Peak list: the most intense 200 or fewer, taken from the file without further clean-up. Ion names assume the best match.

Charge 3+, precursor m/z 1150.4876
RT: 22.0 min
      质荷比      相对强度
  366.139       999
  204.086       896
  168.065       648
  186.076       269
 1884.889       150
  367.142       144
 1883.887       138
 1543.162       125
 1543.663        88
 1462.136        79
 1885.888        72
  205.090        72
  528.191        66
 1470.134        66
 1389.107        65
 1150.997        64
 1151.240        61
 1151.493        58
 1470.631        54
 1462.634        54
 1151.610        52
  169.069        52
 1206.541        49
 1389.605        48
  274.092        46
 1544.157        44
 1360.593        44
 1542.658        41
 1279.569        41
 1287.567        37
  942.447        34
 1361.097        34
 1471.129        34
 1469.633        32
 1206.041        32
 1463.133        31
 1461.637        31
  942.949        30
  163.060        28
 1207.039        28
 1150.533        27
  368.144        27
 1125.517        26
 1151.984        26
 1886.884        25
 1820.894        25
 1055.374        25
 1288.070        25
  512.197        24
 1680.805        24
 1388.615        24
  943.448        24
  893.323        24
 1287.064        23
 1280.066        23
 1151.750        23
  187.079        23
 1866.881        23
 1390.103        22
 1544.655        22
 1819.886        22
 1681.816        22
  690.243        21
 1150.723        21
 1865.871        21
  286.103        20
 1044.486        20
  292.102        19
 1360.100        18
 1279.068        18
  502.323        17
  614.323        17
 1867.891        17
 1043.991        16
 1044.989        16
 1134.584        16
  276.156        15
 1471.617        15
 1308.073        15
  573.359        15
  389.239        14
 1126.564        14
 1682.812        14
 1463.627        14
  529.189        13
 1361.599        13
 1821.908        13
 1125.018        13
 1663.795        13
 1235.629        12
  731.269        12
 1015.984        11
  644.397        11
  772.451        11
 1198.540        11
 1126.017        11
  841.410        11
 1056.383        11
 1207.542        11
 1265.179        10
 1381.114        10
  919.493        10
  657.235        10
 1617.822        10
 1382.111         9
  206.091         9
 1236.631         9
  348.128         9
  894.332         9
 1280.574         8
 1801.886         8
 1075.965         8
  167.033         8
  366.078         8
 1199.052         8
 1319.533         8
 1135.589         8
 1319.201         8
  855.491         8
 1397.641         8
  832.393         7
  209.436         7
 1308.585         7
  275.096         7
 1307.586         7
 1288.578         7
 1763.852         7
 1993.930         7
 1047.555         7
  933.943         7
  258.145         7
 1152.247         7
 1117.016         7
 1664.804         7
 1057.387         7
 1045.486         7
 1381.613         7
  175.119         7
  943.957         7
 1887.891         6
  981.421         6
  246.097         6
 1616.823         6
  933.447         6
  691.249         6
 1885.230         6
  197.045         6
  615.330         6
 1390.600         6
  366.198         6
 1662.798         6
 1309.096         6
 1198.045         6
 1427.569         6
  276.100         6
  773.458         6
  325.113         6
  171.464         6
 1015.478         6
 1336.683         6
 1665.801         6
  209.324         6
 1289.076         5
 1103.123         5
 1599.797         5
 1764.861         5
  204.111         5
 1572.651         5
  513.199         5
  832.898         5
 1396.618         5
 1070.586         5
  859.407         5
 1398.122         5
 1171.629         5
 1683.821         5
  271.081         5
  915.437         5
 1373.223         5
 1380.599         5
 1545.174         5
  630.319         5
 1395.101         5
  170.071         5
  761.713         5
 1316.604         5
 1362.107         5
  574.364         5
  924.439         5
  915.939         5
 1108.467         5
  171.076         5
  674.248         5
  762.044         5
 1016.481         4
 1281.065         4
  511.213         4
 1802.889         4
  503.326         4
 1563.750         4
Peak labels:
276.16	y2 +EK
389.24	y3 +L
502.32	y4 +L
573.36	y5 +A
644.40	y6 +A
772.45	y7 +Q
1134.58	y10 +SQM[Oxidation]
1235.63	y11 +T
258.15	y2-H2O
855.49	y8-CH4SO
1070.59	y10-CH4SO
1171.63	y11-CH4SO
168.07	HexNAc-2H2O
186.08	HexNAc-H2O
204.09	HexNAc
366.14	HexHexNAc
512.20	HexHexNAcFuc
528.19	Hex2HexNAc
942.45	Y1^2+
1043.99	Y2^2+
1125.02	Y3^2+
1206.04	Y4^2+
1287.06	Y5^2+
1680.81	Y0
1883.89	Y1
276.10	int QM[Oxidation]
169.07	HexNAc-2H2O 13C
170.07	HexNAc-2H2O 13C2
187.08	HexNAc-H2O 13C
205.09	HexNAc 13C
206.09	HexNAc 13C2
367.14	HexHexNAc 13C
368.14	HexHexNAc 13C2
503.33	y4 13C
513.20	HexHexNAcFuc 13C
574.36	y5 13C
773.46	y7 13C
942.95	Y1^2+ 13C
943.45	Y1^2+ 13C2
943.96	Y1^2+ 13C3
1044.49	Y2^2+ 13C
1044.99	Y2^2+ 13C2
1045.49	Y2^2+ 13C3
1125.52	Y3^2+ 13C
1126.02	Y3^2+ 13C2
1135.59	y10 13C
1206.54	Y4^2+ 13C
1207.04	Y4^2+ 13C2
1207.54	Y4^2+ 13C3
1236.63	y11 13C
1287.57	Y5^2+ 13C
1288.07	Y5^2+ 13C2
1288.58	Y5^2+ 13C3
1681.82	Y0 13C
1682.81	Y0 13C2
1683.82	Y0 13C3
1884.89	Y1 13C
1885.89	Y1 13C2
1886.88	Y1 13C3
First choice: ETNTTSQM[Oxidation]QAALLEK, glycosylated (about 1769 Da of glycan, composition uncertain)
Reliability: 90%
Observed mass: 3448.441 Da

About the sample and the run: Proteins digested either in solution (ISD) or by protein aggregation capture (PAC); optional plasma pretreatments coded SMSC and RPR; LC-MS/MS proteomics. Protease for the digest: trypsin. The method of fragmentation was HCD.